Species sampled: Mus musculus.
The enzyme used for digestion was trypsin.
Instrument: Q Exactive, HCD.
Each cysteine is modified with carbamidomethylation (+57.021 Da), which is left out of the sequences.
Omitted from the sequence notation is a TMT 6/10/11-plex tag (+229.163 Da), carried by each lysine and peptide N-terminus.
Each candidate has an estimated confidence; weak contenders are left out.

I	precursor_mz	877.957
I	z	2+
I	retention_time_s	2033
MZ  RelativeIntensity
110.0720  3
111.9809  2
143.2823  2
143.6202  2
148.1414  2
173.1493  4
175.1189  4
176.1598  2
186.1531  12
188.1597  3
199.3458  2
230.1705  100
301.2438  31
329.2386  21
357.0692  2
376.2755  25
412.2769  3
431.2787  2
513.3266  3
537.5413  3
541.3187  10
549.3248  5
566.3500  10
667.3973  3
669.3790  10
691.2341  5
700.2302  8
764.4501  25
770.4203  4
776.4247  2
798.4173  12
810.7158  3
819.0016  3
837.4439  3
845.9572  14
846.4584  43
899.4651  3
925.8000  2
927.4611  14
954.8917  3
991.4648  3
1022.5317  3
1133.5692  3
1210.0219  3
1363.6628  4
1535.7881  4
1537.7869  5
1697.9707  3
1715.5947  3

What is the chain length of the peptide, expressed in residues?
Length: 10 residues.

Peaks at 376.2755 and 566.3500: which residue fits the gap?
They sit 190.0745 apart, and that matches tryptophan (W) with oxidation to kynurenine (residue mass 190.0742).

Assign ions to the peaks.
376.2755 y1; 566.3500 y2; 667.3973 y3; 764.4501 y4; 1022.5317 y6; 329.2386 b1; 991.4648 b6; 549.3248 y2-NH3; 1133.5692 y7-NH3; 412.2769 b2-CH4SO; 541.3187 b3-CH4SO; 669.3790 b4-CH4SO; 798.4173 b5-CH4SO; 927.4611 b6-CH4SO; 301.2438 a1; 845.9572 p-CH4SO++; 230.1705 whole tag

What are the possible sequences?
VM(ox)EQEEPTW(kyn)K (prob. 0.90)

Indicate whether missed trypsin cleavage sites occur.
None.

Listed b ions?
b1 and b6.